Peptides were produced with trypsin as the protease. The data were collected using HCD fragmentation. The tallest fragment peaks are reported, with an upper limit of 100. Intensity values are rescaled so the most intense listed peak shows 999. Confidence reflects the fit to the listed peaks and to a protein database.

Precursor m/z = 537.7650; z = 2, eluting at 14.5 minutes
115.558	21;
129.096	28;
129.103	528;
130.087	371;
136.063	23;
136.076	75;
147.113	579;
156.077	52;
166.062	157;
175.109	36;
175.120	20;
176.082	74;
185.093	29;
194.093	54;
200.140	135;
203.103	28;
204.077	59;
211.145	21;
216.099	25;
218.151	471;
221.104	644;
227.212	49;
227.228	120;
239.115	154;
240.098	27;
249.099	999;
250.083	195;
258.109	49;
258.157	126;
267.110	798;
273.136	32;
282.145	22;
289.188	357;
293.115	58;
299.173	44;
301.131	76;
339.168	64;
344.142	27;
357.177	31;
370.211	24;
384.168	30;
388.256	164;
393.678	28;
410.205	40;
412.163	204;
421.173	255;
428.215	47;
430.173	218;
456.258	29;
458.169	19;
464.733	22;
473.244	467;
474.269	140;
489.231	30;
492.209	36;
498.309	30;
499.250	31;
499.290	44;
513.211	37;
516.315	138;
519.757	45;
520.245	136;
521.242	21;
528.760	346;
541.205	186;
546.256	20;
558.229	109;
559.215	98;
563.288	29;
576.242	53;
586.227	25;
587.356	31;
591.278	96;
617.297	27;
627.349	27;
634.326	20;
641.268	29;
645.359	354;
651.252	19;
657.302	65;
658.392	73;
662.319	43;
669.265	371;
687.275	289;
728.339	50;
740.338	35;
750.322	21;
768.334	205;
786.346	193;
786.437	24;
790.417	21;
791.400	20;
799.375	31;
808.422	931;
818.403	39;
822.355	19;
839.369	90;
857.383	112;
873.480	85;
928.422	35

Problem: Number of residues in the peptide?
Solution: A total of 9 residues.

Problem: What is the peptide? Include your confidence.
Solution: EHYEQVAAK, 99%

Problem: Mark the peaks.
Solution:
y1: 147.11
y2: 218.15
y3: 289.19
y4: 388.26
y5: 516.32
y6: 645.36
y7: 808.42
y8++: 473.24
b2: 267.11
b3: 430.17
b4: 559.22
b5: 687.28
b5++: 344.14
b6: 786.35
b6++: 393.68
b7: 857.38
b8: 928.42
y1-H2O: 129.10
y1-NH3: 130.09
y2-H2O: 200.14
y5-NH3: 499.29
y6-H2O: 627.35
y7-H2O: 790.42
y7-NH3: 791.40
y8-NH3++: 464.73
b2-H2O: 249.10
b3-H2O: 412.16
b4-H2O: 541.21
b5-H2O: 669.27
b6-H2O: 768.33
b7-H2O: 839.37
a2: 239.12
precursor-H2O++: 528.76
internal EQ-H2O: 240.10
internal EQ: 258.11
internal HY-CO: 273.14
internal YE: 293.12
internal QVA: 299.17
internal HY: 301.13
internal EQV-H2O: 339.17
internal EQV: 357.18
internal QVAA: 370.21
internal YEQ: 421.17
internal EQVA: 428.22
internal YEQV: 520.25
internal HYEQ: 558.23
immonium Y: 136.08